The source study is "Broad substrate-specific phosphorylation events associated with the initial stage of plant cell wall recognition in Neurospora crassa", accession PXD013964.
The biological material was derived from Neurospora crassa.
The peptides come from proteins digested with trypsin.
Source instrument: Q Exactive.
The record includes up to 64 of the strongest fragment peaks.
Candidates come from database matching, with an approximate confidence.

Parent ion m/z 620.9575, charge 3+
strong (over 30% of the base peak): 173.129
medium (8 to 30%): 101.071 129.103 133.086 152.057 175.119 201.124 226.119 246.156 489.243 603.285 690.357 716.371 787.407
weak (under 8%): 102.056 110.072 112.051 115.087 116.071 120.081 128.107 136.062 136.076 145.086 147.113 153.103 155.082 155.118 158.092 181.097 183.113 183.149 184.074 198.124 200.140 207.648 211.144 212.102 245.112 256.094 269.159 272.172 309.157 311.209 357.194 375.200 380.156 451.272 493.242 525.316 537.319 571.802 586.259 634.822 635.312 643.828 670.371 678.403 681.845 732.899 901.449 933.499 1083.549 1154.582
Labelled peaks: 175.119 [y1] | 246.156 [y2] | 375.200 [y3] | 489.243 [y4] | 603.285 [y5] | 716.371 [y6] | 787.407 [y7] | 901.449 [y8] | 201.124 [b2] | 158.092 [y1-NH3] | 586.259 [y5-NH3] | 1083.549 [y10-H3PO4] | 183.113 [b2-H2O] | 173.129 [a2] | 200.140 [int. KA] | 380.156 [int. VLS(ph)] | 102.056 [imm(E)]
Best hit: TVLS(ph)KAS(ph)LNALNNEAR - 0.95
Molecular formula: C71H127N23O31P2
Calculated monoisotopic mass: 1859.8544 Da
Organism: Neurospora crassa
Measured neutral mass: 1859.851 Da